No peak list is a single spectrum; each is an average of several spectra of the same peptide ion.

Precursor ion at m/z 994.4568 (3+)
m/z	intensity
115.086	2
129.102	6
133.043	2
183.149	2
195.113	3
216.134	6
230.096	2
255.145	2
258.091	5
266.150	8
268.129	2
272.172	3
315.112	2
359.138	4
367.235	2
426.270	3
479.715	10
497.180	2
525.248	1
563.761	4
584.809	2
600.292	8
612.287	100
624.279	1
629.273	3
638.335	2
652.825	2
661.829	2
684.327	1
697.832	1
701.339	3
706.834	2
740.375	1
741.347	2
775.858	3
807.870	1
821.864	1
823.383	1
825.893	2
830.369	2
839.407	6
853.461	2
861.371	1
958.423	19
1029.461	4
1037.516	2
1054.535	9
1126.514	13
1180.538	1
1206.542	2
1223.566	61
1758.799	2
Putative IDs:
- SKPIGPC[Carbamidomethyl]LSNPC[Carbamidomethyl]TSC[Carbamidomethyl]VPPAPC[Carbamidomethyl]TPC[Carbamidomethyl]APR | secure
Mods: carbamidomethylation on C7, carbamidomethylation on C12, carbamidomethylation on C15, carbamidomethylation on C21 and carbamidomethylation on C24
Chemical formula: C123H201N37O39S5
Calculated mass: 2980.3486 Da
Matched intensity: 88%
Backbone bonds with an ion: 15 of 26
Organism: Homo sapiens
Residues the ladder does not order: S1-K2, P3-I4, G5-C7, S9-N10, P11-T13, S14-C15, P23-A25, P26-R27
Fragment assignments:
- immonium C(cam), 133.043
- int PP, 195.113
- b2, 216.134
- int PC[Carbamidomethyl]-CO, 230.096
- y2-NH3, 255.145
- int PC[Carbamidomethyl], 258.091
- int PPA, 266.150
- y2, 272.172
- int GPC[Carbamidomethyl], 315.112
- int PC[Carbamidomethyl]T, 359.138
- b4, 426.270
- y8^2, 479.715
- int PIGPC[Carbamidomethyl], 525.248
- y10^2, 563.761
- y5, 600.292
- y11^2, 612.287
- int PPAPC[Carbamidomethyl]T, 624.279
- int PIGPC[Carbamidomethyl]L, 638.335
- b13-H2O^2, 697.832
- y6, 701.339
- b13^2, 706.834
- b7, 740.375
- b14-H2O^2, 741.347
- b15^2, 830.369
- b8, 853.461
- y7, 861.371
- y8, 958.423
- y9, 1029.461
- b10-NH3, 1037.516
- b10, 1054.535
- y10, 1126.514
- y11-NH3, 1206.542
- y11, 1223.566
- b16, 1758.799

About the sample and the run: Organism of origin: Homo sapiens. Fragmentation = HCD.